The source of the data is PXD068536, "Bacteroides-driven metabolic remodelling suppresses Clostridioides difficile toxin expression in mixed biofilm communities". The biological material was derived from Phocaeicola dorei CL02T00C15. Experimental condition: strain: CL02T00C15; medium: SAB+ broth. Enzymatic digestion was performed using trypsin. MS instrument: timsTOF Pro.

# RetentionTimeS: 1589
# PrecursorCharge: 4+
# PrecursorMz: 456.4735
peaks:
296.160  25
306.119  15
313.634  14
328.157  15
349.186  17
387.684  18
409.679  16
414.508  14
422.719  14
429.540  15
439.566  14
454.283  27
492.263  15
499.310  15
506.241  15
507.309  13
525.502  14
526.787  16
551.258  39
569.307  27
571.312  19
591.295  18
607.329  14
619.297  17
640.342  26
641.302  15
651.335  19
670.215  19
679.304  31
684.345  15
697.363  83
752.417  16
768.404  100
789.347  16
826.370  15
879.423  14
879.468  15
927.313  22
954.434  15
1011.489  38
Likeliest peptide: TFESHPIDQAGADHGIK (confidence 90%)
Modifications: none
Theoretical neutral mass: 1821.8646 Da
Mass error: +0.2 ppm
Intensity explained: 39%
Backbone bonds with an ion: 6 of 16
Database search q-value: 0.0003
Ion assignments: [(349.19, "y7++"), (454.28, "y4"), (506.24, "y10++"), (569.31, "y5"), (640.34, "y6"), (697.36, "y7"), (768.40, "y8"), (879.42, "y9-NH3"), (1011.49, "y10")]